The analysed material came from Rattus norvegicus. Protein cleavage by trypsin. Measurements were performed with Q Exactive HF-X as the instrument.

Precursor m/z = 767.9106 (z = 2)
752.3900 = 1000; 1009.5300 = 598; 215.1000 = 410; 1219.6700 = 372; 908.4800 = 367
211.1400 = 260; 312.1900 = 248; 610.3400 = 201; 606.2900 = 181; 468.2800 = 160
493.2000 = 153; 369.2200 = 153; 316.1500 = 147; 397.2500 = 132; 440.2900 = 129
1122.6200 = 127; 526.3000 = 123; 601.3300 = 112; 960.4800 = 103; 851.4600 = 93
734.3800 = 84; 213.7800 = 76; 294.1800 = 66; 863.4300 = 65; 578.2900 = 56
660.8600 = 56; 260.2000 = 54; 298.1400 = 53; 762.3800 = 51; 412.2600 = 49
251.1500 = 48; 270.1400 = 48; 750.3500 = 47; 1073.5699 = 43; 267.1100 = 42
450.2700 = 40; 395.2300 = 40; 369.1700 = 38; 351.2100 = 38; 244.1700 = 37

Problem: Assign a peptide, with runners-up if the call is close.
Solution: DVTPLTGVPEEHIK, almost certain

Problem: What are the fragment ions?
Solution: 215.1000 b(2); 251.1500 internal-HI; 260.2000 y(2); 267.1100 internal-EH; 294.1800 internal-TPL-H2O; 298.1400 b(3)-H2O; 312.1900 internal-TPL; 316.1500 b(3); 397.2500 y(3); 468.2800 internal-PLTGV; 493.2000 internal-PEEH; 526.3000 y(4); 601.3300 y(11)-H2O 2+; 606.2900 internal-PEEHI; 610.3400 y(11) 2+; 660.8600 y(12) 2+; 734.3800 y(6)-H2O; 752.3900 y(6); 851.4600 y(7); 908.4800 y(8); 1009.5300 b(10); 1122.6200 y(10); 1219.6700 y(11)

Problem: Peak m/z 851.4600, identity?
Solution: The peak at m/z 851.4600 is y(7): the last 7 residues (VPEEHIK), charge 1+.

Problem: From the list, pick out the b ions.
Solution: b2, b3 and b10.